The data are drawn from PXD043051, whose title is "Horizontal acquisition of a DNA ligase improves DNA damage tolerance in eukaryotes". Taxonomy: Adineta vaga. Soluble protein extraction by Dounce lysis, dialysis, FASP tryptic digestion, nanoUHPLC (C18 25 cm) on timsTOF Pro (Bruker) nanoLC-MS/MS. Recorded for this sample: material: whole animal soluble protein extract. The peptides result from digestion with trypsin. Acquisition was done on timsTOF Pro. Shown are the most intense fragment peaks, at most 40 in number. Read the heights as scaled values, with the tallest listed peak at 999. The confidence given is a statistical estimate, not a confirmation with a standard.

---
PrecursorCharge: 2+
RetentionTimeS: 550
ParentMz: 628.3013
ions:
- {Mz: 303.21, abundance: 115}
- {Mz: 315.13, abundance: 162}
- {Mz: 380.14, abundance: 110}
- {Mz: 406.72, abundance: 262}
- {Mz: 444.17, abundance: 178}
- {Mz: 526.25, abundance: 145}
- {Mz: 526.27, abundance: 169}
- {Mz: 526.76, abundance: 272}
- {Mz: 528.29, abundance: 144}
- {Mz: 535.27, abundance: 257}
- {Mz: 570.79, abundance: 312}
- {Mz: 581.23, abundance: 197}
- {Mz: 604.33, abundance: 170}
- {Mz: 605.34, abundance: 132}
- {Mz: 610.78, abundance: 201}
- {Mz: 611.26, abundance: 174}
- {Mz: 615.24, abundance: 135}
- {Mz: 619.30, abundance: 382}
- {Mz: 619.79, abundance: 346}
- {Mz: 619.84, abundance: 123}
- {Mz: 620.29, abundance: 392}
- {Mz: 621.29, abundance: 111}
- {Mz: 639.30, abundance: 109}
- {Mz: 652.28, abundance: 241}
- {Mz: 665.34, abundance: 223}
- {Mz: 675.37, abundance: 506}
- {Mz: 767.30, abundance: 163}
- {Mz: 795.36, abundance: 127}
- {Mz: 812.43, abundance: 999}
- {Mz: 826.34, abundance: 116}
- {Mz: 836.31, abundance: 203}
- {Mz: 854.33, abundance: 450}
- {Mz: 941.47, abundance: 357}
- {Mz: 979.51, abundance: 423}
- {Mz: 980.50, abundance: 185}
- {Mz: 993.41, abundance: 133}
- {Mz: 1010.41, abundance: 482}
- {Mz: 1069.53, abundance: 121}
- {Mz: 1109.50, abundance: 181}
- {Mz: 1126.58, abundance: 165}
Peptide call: DAQEHADSVGVK
Assignment confidence: 0.99
Other candidates: -
Mods: none
Elemental formula: C51H82N16O21
Calculated monoisotopic mass: 1254.5840 Da
Share of listed intensity explained: 70%
Cleavages seen: 11 of 11
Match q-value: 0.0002
Measured neutral mass: 1254.588 Da
What each peak is: {"303.21": "y3", "315.13": "b3", "406.72": "y8²⁺", "444.17": "b4", "526.27": "y10-H2O²⁺", "535.27": "y10²⁺", "570.79": "y11²⁺", "581.23": "b5", "604.33": "y6", "619.30": "prec-H2O²⁺", "619.79": "prec-NH3²⁺", "620.29": "prec-NH3²⁺ iso1", "652.28": "b6", "675.37": "y7", "767.30": "b7", "812.43": "y8", "826.34": "a8", "836.31": "b8-H2O", "854.33": "b8", "941.47": "y9", "1010.41": "b10", "1069.53": "y10", "1109.50": "b11"}